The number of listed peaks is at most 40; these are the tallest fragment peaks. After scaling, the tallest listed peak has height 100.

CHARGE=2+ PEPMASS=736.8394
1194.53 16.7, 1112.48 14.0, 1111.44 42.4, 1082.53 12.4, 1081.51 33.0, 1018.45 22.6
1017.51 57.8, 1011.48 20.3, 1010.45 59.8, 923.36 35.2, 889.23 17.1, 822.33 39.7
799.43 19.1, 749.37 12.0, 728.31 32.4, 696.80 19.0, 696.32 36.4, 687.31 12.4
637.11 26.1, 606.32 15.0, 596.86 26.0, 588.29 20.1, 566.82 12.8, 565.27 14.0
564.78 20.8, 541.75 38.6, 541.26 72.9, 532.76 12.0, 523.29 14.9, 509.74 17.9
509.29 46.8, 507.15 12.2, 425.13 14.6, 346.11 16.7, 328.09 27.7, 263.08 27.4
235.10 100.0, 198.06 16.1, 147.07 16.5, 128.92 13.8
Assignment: DFEPGKEM[+15.9949]AFSAK (0.90)
Modifications: oxidation on M8
Chemical formula: C65H97N15O22S
Calculated monoisotopic mass: 1471.6653 Da
Intensity explained: 33%
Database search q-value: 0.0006
Protein: Trigger factor (tig, Q118P4)
Residues: 103-115
Measured neutral mass: 1471.664 Da
Order not shown by the fragments: D1-F2, P4-K6, E7-M8, A9-A12
What each peak is: y1 147.07, a2 235.10, b2 263.08, y5 523.29, y10(2+) 541.26, y11-H2O(2+) 596.86, parent-H2O(2+) 728.31, y7 799.43, y10 1081.51, y10 isotope 1082.53

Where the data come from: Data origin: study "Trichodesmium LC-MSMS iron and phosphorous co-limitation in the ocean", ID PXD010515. Species of origin: Trichodesmium erythraeum IMS101. The sample: strain: IMS101. The digest was prepared with trypsin. MS instrument: Orbitrap Fusion. Low-resolution MS/MS; allow 0.5 m/z on fragment masses.